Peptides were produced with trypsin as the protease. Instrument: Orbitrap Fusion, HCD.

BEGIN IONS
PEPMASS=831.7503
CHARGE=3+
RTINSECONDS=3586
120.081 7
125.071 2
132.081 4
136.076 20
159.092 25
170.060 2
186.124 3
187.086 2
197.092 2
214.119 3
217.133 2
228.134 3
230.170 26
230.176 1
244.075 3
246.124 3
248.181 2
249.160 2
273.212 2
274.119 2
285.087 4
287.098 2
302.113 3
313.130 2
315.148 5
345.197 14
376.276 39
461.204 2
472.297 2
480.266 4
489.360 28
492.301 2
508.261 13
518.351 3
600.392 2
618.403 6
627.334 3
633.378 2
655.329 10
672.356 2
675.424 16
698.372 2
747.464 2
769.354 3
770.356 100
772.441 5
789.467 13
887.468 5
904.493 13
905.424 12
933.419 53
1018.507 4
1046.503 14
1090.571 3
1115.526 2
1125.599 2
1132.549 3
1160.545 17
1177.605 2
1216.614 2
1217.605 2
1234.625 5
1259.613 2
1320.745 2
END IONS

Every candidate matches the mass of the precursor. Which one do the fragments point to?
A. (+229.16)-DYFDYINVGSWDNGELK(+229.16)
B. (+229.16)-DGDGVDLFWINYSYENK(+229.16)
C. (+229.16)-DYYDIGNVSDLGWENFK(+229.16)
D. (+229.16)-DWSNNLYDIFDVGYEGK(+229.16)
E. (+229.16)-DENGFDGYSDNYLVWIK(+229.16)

A, which is (+229.16)-DYFDYINVGSWDNGELK(+229.16). Ion matches (b and y): 17 for A, 3 for B, 3 for C, 2 for D and 3 for E.

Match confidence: firm
What each peak is: 376.28 is y1 | 489.36 is y2 | 618.40 is y3 | 675.42 is y4 | 789.47 is y5 | 904.49 is y6 | 1090.57 is y7 | 1177.61 is y8 | 1234.63 is y9 | 345.20 is b1 | 508.26 is b2 | 655.33 is b3 | 770.36 is b4 | 933.42 is b5 | 1046.50 is b6 | 1160.55 is b7 | 1259.61 is b8 | 600.39 is y3-H2O | 772.44 is y5-NH3 | 887.47 is y6-NH3 | 1216.61 is y9-H2O | 1217.61 is y9-NH3 | 480.27 is a2 | 627.33 is a3 | 905.42 is a5 | 1018.51 is a6 | 1132.55 is a7 | 186.12 is int(NV-CO) | 214.12 is int(NV) | 228.13 is int(IN) | 246.12 is int(SW-CO) | 274.12 is int(SW) | 287.10 is int(DNG) | 302.11 is int(WD) | 120.08 is imm(F) | 136.08 is imm(Y) | 159.09 is imm(W) | 230.17 is whole tag